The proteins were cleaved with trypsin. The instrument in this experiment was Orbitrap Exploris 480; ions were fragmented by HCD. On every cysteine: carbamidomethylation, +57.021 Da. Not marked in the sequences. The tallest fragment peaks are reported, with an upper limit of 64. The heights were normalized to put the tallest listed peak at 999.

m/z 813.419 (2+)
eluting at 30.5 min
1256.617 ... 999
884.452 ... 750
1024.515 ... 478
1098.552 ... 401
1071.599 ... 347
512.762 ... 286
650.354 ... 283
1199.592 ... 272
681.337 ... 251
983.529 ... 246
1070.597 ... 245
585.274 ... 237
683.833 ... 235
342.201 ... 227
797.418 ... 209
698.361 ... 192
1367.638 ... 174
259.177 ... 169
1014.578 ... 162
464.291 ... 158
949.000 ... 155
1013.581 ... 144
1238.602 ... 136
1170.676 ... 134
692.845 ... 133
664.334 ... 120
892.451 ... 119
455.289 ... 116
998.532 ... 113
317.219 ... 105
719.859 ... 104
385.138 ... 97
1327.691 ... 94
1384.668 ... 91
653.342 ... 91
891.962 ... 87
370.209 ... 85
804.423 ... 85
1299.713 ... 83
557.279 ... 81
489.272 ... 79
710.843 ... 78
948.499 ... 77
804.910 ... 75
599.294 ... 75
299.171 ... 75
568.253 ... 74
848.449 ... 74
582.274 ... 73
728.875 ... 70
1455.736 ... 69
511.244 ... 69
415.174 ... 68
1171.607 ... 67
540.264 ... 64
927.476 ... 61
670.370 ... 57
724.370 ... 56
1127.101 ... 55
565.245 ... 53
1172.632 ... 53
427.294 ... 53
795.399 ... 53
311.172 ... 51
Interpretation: GLAQGTDVSFGEFGLK [0.90]
Molecular formula: C73H112N18O24; Matched intensity: 47%; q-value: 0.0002; Observed mass: 1624.823 Da; Residues whose order the peaks leave open: G1-L2, G11-E12, G14-K16
Ions assigned: 1256.617 -> y(12), 884.452 -> y(8), 1098.552 -> y(10), 650.354 -> y(6), 1199.592 -> y(11), 983.529 -> y(9), 683.833 -> y(13)-H2O++, 797.418 -> y(7), 1367.638 -> y(13)-NH3, 464.291 -> y(4), 1238.602 -> y(12)-H2O, 692.845 -> y(13)++, 317.219 -> y(3), 719.859 -> y(14)-NH3++, 1384.668 -> y(13), 370.209 -> b(4), 804.423 -> prec-H2O++, 804.910 -> prec-NH3++, 1455.736 -> y(14), 511.244 -> b(6)-NH3, 724.370 -> b(8)-H2O